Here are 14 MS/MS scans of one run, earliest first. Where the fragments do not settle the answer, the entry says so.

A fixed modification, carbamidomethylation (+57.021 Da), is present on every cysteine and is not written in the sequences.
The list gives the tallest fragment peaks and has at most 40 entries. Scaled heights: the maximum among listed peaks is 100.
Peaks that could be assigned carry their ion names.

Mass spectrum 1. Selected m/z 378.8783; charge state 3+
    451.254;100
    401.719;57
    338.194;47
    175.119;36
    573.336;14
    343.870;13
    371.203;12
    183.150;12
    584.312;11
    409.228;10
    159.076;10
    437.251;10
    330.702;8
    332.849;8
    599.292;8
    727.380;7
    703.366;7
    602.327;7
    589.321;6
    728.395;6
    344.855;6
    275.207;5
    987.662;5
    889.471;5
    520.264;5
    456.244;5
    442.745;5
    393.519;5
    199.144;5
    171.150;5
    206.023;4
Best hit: no reliable match
Precursor neutral mass: 1133.613 Da

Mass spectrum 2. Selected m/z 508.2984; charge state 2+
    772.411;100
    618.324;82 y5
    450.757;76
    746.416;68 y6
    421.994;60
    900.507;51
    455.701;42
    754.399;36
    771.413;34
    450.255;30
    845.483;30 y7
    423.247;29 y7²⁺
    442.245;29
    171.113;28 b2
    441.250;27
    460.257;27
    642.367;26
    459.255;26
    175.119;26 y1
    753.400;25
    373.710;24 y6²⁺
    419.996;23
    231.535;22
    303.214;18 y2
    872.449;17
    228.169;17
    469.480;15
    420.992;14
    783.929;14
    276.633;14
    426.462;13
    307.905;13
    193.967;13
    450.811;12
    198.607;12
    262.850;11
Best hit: GIVKGEEKR
Confidence in the match: 0.85
Not ruled out: something else (confidence 0.15)
Explained intensity: 28%; Bonds covered: 5 of 8; Precursor neutral mass: 1014.582 Da

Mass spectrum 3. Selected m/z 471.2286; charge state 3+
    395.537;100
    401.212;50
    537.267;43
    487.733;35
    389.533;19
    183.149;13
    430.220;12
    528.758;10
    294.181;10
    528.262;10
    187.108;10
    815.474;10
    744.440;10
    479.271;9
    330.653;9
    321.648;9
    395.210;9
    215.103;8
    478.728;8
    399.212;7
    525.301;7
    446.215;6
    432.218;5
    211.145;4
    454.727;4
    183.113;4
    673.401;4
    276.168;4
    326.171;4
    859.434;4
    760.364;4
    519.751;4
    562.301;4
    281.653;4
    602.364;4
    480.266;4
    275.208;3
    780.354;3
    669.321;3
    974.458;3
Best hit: none found
Precursor neutral mass: 1410.664 Da

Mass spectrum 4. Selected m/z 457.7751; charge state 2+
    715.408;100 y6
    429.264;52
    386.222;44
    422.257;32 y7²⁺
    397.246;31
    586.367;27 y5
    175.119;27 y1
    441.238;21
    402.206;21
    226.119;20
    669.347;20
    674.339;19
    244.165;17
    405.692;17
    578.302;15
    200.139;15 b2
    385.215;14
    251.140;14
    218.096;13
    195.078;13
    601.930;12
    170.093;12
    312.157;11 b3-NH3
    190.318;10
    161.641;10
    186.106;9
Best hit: AKEQGLIR
Confidence in the match: 0.85
Not ruled out: something else (confidence 0.15)
Explained intensity: 36%; Bonds covered: 4 of 7; Precursor neutral mass: 913.536 Da

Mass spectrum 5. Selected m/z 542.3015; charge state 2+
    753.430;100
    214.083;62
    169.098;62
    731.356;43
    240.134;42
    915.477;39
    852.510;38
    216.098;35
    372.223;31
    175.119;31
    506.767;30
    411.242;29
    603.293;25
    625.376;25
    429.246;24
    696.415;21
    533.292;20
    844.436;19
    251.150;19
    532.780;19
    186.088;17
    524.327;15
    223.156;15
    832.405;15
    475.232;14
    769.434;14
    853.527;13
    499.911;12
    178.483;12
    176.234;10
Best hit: not identified
Precursor neutral mass: 1082.588 Da

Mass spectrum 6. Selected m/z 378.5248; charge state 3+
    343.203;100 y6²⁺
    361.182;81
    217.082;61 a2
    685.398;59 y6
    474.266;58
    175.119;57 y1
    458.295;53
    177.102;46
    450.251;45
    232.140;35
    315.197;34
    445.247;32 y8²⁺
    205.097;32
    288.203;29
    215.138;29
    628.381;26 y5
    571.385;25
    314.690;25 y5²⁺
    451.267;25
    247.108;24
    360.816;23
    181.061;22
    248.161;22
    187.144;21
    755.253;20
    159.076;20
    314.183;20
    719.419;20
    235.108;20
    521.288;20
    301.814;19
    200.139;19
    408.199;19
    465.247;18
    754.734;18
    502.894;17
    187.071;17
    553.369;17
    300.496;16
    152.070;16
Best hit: DEGFGPEVKR
Confidence in the match: 0.70
Not ruled out: something else (confidence 0.30)
Precursor neutral mass: 1132.553 Da

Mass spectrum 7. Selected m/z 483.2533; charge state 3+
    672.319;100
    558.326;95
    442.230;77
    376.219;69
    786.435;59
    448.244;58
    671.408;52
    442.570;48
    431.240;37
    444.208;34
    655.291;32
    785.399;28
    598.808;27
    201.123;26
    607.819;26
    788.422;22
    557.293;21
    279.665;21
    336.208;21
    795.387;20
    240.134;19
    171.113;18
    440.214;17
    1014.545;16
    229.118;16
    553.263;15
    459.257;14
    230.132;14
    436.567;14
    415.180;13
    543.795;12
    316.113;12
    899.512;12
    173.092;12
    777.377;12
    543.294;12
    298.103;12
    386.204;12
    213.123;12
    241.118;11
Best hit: no reliable match
Precursor neutral mass: 1446.738 Da

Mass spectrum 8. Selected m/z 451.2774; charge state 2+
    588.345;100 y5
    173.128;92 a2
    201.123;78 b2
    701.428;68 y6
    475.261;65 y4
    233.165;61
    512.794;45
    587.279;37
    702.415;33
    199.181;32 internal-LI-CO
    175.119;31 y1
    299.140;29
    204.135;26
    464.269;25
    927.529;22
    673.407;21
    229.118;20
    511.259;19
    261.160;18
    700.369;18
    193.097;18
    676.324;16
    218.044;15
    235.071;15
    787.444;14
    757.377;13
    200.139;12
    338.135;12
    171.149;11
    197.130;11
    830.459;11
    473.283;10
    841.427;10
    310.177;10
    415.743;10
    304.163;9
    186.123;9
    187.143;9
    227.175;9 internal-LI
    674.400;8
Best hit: SLILAQTR
Confidence in the match: 0.75
Not ruled out: something else (confidence 0.25)
Precursor neutral mass: 900.540 Da

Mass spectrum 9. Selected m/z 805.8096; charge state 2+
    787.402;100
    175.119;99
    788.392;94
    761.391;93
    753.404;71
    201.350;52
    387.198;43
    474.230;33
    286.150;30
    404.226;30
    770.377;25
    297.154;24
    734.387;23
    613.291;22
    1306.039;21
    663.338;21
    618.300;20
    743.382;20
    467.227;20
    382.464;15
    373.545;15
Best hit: unidentified
Precursor neutral mass: 1609.605 Da

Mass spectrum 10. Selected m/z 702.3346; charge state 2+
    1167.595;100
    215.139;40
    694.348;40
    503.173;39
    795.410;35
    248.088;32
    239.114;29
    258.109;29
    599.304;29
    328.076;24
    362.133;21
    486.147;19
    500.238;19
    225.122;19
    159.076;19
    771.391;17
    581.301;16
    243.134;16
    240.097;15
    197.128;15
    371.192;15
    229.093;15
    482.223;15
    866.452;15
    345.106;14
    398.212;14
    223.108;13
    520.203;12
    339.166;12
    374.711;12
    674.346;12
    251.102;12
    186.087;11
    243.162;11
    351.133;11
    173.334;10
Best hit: not identified
Precursor neutral mass: 1402.655 Da

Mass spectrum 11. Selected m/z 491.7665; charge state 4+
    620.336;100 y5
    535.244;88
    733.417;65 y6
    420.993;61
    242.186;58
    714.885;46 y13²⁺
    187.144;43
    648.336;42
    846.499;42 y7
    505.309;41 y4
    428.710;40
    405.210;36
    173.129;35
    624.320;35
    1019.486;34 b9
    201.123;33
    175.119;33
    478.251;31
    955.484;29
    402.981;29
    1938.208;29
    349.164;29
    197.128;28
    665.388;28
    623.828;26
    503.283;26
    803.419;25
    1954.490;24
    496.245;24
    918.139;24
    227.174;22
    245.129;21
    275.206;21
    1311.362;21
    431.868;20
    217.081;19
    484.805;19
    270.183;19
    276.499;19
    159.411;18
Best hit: YPFKPAEDAVIIDTTRK
Confidence in the match: 0.90
Explained intensity: 24%; Bonds covered: 6 of 16; Precursor neutral mass: 1963.037 Da

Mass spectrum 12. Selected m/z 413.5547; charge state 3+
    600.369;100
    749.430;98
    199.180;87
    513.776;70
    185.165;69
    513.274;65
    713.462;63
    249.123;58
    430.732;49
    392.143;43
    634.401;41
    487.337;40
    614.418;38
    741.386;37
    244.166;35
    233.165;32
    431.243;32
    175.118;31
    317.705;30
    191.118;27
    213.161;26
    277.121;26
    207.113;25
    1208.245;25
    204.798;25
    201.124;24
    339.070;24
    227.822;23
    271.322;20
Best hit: unassigned
Precursor neutral mass: 1237.642 Da

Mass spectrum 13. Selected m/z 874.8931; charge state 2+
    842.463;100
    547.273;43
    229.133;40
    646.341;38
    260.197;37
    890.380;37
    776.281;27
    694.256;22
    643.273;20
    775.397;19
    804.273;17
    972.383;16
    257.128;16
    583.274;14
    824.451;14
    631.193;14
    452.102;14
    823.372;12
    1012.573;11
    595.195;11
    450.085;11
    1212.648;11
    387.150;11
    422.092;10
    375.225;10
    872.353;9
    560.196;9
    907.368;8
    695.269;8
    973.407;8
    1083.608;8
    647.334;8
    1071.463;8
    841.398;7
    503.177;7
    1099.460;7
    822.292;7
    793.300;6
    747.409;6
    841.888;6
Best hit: not identified
Precursor neutral mass: 1747.772 Da

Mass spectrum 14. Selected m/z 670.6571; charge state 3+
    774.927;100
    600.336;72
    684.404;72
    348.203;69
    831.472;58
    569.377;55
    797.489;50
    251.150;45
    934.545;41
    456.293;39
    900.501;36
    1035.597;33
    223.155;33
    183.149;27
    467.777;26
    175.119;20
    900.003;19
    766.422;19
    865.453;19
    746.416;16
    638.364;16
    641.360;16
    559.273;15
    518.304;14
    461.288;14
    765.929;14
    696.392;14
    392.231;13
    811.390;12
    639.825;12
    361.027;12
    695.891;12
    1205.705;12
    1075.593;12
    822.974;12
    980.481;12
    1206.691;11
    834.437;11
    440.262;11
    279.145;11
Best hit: no reliable match
Precursor neutral mass: 2008.949 Da

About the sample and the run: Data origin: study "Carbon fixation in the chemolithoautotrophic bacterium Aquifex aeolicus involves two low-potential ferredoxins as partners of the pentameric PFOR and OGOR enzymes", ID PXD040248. The sample was sourced from Aquifex aeolicus. Sample details: strain: VF5; material: cells; medium: SME mineral medium with H2/CO2 and thiosulfate; time: late exponential phase; extract: soluble fraction. The peptides come from proteins digested with trypsin. Data were collected with HCD fragmentation on Q Exactive.